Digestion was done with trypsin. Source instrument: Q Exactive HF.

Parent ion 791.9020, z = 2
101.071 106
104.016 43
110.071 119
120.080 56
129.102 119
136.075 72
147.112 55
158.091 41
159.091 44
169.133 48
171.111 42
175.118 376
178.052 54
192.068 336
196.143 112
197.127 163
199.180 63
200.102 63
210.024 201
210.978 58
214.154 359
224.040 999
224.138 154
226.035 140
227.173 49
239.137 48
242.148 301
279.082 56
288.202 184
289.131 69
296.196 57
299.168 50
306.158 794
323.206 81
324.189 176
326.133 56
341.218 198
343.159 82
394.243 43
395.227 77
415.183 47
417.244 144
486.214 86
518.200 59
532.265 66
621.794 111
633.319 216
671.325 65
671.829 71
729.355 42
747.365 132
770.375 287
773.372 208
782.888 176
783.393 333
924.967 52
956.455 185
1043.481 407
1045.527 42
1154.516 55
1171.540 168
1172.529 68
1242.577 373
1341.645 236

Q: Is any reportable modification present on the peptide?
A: No, none.

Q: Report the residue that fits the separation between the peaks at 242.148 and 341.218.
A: Peak-to-peak difference 99.070; matches valine (V), residue mass 99.068.

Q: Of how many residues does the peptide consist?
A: A total of 13 residues.

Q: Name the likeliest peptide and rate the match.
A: QLVAQSWHTDEIR (confidence 99%)

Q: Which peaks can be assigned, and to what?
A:
175.118 y1
288.202 y2
417.244 y3
532.265 y4
633.319 y5
770.375 y6
956.455 y7
1043.481 y8
1171.540 y9
1242.577 y10
621.794 y10^2
1341.645 y11
671.325 y11^2
242.148 b2
341.218 b3
158.091 y1-NH3
1154.516 y9-NH3
224.138 b2-H2O
323.206 b3-H2O
324.189 b3-NH3
394.243 b4-H2O
395.227 b4-NH3
101.071 a1
214.154 a2
782.888 precursor-H2O^2
783.393 precursor-NH3^2
171.111 int VA
200.102 int AQ
299.168 int VAQ
110.071 immonium H
159.091 immonium W
671.829 y11^2 iso1